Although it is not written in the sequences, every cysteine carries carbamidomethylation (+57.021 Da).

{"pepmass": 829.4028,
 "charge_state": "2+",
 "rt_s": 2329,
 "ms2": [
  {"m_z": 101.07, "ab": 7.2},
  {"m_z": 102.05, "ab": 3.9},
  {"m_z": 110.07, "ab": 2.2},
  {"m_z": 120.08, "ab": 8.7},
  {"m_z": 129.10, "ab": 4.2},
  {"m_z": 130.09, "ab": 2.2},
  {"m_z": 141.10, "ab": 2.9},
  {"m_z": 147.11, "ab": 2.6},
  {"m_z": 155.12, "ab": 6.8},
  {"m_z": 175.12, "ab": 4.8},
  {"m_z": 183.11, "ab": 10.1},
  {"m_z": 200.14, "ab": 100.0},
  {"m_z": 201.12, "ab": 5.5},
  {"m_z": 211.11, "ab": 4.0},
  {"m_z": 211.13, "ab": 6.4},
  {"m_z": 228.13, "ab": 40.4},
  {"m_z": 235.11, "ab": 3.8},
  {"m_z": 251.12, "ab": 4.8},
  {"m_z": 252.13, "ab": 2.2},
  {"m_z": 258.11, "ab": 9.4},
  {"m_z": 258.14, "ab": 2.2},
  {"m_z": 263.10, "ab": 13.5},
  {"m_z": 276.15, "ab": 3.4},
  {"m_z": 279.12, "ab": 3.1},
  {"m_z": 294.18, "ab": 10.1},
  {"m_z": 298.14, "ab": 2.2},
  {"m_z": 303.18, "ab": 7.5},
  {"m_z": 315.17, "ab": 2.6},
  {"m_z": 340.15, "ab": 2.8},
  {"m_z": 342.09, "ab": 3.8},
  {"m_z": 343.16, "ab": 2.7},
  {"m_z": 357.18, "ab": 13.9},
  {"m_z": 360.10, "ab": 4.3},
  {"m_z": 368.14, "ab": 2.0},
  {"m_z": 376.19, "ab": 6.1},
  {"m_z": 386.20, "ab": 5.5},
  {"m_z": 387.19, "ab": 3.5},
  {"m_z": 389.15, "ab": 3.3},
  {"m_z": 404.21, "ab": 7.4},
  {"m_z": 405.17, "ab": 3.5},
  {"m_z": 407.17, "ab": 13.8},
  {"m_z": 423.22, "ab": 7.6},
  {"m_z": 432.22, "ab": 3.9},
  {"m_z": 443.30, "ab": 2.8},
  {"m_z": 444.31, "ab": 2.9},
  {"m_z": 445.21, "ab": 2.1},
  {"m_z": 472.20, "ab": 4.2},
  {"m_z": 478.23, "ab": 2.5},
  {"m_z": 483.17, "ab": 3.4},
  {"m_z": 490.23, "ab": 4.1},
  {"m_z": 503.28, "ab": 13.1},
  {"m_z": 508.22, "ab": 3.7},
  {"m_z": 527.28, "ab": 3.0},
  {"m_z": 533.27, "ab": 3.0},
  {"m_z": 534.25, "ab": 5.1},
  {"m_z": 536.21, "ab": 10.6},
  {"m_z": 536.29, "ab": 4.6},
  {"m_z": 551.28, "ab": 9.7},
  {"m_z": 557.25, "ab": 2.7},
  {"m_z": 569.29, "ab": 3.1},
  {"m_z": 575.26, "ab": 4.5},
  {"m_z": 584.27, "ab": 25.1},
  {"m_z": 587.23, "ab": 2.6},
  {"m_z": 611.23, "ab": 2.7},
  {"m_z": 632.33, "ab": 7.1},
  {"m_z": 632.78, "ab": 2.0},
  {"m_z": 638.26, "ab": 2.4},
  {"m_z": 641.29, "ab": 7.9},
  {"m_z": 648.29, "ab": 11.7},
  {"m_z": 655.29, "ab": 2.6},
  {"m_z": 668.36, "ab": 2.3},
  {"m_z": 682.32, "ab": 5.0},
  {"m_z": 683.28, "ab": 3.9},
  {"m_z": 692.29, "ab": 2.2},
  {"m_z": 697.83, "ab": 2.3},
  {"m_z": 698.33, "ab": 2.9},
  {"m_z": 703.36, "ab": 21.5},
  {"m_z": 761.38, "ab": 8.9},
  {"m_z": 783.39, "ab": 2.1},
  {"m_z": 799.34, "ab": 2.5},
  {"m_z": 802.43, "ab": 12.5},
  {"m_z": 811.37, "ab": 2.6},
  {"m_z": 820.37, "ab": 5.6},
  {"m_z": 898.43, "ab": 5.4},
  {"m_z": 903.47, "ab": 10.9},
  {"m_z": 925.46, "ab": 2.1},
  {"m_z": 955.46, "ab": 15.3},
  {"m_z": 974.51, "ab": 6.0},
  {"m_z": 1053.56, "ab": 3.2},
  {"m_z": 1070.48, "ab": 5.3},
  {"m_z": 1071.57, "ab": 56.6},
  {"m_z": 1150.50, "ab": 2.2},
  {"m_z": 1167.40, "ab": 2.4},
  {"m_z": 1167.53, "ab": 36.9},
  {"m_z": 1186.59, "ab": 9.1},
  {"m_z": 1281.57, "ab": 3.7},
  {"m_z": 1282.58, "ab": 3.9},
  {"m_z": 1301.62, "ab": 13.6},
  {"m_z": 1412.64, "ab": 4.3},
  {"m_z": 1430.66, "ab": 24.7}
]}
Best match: NIEDDPATVAEVQEK [99%]
Mods: none; Chemical formula: C69H112N18O29; Precursor error: +4.1 ppm; Explained intensity: 55%; Backbone bonds with an ion: 13 of 14; Protein match: Nesprin-1-like (LOC116308019, A0A6P8J3K3); Measured neutral mass: 1656.791 Da
Matched peaks:
* 101.07 = imm Q
* 102.05 = imm E
* 129.10 = y1-H2O+
* 130.09 = y1-NH3+
* 147.11 = y1+
* 183.11 = TV-H2O internal
* 200.14 = a2+
* 201.12 = TV internal
* 211.11 = b2-NH3+
* 228.13 = b2+
* 258.11 = QE internal
* 258.14 = y2-H2O+
* 276.15 = y2+
* 340.15 = b3-NH3+
* 342.09 = EDD-H2O internal
* 357.18 = b3+
* 360.10 = EDD internal
* 386.20 = y3-H2O+
* 387.19 = y3-NH3+
* 404.21 = y3+
* 472.20 = b4+
* 503.28 = y4+
* 527.28 = y10-H2O++
* 536.29 = y10++
* 569.29 = PATVAE internal
* 587.23 = b5+
* 632.33 = y5+
* 703.36 = y6+
* 802.43 = y7+
* 903.47 = y8+
* 974.51 = y9+
* 1053.56 = y10-H2O+
* 1071.57 = y10+
* 1186.59 = y11+
* 1301.62 = y12+
* 1412.64 = y13-H2O+
* 1430.66 = y13+
Likely interfering peptide: FDLNPDGHLSEEQR, charge 2, m/z 828.88; its peaks: y1+ 175.12, b2+ 263.10, y2+ 303.18, b3+ 376.19, y3+ 432.22, b4+ 490.23, y5+ 648.29, y6+ 761.38, y8+ 955.46, y10+ 1167.53

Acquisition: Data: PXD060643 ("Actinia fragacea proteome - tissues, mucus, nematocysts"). This one is from Actinia fragacea. Sample conditions: material: nematocysts; extract: SDT buffer protein extract, trypsin digest. Protein cleavage by trypsin. Instrument used: Q Exactive HF.